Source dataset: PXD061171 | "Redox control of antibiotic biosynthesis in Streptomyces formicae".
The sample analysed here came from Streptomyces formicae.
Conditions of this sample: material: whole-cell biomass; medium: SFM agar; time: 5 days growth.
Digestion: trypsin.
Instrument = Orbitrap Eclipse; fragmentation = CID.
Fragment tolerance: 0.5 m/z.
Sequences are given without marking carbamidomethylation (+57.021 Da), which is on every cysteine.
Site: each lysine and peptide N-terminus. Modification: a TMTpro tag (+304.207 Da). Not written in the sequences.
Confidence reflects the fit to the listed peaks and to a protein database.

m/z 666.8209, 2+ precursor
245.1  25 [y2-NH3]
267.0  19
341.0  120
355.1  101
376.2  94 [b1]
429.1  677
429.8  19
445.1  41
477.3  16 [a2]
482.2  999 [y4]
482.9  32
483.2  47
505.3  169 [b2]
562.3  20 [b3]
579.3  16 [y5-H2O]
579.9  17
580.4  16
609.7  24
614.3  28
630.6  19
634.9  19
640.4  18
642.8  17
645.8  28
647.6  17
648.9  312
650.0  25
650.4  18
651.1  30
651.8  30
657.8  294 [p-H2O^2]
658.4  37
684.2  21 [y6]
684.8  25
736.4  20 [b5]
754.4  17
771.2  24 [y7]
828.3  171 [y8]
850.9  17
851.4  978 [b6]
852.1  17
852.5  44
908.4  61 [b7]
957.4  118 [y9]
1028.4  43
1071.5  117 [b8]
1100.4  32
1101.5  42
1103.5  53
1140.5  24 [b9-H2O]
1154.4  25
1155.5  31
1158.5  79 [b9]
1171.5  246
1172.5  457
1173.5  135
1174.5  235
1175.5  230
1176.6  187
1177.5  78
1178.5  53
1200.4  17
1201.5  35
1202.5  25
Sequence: AEGSSDGYSR
Estimated confidence: 99%
Alternatives: none
Mods: only the fixed ones | Formula: C48[13C]7H86N14[15N]2O22 | Theoretical neutral mass: 1331.6278 Da | Matched intensity: 46% | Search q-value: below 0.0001 | From protein: Putative secreted protein (KY5_2415, A0A291Q7G2) | Location: 55-64 | Protein's organism: Streptomyces formicae